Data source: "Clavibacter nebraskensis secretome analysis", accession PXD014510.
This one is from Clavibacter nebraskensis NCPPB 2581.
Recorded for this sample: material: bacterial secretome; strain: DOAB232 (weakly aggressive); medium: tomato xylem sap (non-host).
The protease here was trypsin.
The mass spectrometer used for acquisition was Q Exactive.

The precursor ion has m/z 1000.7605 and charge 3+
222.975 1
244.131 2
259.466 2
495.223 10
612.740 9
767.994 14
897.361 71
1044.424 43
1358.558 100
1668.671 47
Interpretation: FDKGDGTQFTGVC(cam)QTGEQFTADDC(cam)STK (prob. 0.60)
Neutral mass: 2999.260 Da
Ion assignments:
m/z 244.131: int(DK)
m/z 495.223: y4
m/z 897.361: y8
m/z 1044.424: y9
m/z 1358.558: y12